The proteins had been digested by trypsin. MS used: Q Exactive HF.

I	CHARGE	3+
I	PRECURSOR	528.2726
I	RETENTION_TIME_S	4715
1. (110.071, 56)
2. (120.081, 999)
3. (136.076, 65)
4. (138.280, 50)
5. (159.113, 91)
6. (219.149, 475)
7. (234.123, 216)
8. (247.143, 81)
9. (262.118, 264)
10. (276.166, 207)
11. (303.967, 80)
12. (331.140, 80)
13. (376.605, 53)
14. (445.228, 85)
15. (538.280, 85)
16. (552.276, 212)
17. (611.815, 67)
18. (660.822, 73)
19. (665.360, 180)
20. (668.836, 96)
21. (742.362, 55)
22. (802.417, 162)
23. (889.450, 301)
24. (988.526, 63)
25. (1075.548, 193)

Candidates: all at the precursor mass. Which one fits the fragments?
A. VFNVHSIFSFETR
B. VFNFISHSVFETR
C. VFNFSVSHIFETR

Candidate C. Matching the b and y ions to the spectrum gives 6 for A, 8 for B and 13 for C.

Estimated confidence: 0.99
Fragment ions:
ion	m/z
y_2 +TR	276.17
y_4 +FE	552.28
y_5 +I	665.36
y_6 +H	802.42
y_7 +S	889.45
y_7^2+	445.23
y_8 +V	988.53
y_9 +S	1075.55
y_9^2+	538.28
y_10^2+ +F	611.82
y_11^2+ +N	668.84
y_12^2+ +F	742.36
b_2 +VF	247.14
a_2	219.15
internal FN-28	234.12
internal FN	262.12
Imm-H	110.07
Imm-F	120.08